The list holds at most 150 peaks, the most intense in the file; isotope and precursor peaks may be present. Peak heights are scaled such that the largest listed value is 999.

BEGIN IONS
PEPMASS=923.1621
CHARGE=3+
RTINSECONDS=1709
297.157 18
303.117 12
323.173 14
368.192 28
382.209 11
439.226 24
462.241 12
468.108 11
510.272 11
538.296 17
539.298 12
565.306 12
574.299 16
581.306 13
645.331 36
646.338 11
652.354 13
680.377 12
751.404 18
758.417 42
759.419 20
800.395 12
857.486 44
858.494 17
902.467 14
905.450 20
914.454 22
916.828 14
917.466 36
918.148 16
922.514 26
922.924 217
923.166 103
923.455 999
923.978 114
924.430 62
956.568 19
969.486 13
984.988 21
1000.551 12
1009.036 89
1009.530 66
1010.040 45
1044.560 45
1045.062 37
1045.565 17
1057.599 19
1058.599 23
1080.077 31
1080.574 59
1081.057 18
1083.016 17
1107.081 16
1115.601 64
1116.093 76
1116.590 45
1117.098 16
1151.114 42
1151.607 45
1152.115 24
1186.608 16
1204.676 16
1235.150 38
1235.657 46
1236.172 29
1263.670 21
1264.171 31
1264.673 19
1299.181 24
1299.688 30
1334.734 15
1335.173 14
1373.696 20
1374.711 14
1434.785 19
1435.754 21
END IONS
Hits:
1) VAAGPAAAAAPVEEKTEFTVVLANAGANK (0.99)
Modifications: none | Chemical formula: C122H199N33O40 | Precursor mass error: +3.3 ppm | Intensity explained: 45% | Bond coverage: 17 of 28 | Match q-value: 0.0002 | Species: Myxococcus xanthus | Order not shown by the fragments: V1-A2, P11-T16, N24-K29
Fragment assignments: internal AAGP = 297.157, y7^2+ = 323.173, internal PAAAA = 382.209, b7 = 538.296, b7 isotope = 539.298, y6 = 574.299, y7 = 645.331, y7 isotope = 646.338, b9 = 680.377, b10 = 751.404, y8 = 758.417, y8 isotope = 759.419, y9 = 857.486, y9 isotope = 858.494, y17-17^2+ = 902.467, precursor-17^3+ = 917.466, precursor^3+ = 923.166, y10 = 956.568, y19^2+ = 1009.036, y19^2+ isotope = 1009.530, y19^2+ 2nd isotope = 1010.040, y20^2+ = 1044.560, y20^2+ isotope = 1045.062, y20^2+ 2nd isotope = 1045.565, y11 = 1057.599, y11 isotope = 1058.599, y21^2+ = 1080.077, y21^2+ isotope = 1080.574, y22-17^2+ = 1107.081, y22^2+ = 1115.601, y22^2+ isotope = 1116.093, y22^2+ 2nd isotope = 1116.590, y22^2+ 3rd isotope = 1117.098, y23^2+ = 1151.114, y23^2+ isotope = 1151.607, y23^2+ 2nd isotope = 1152.115, y24^2+ = 1186.608, y12 = 1204.676, y25^2+ = 1235.150, y25^2+ isotope = 1235.657, y26^2+ = 1263.670, y26^2+ isotope = 1264.171, y26^2+ 2nd isotope = 1264.673, y27^2+ = 1299.181, y27^2+ isotope = 1299.688, b16 = 1434.785

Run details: The sample was taken from Myxococcus xanthus DK 1622. Sample conditions: strain: DK1622 background; material: cells. The proteins underwent trypsin digestion. MS/MS on Orbitrap Exploris 480, fragmentation by HCD.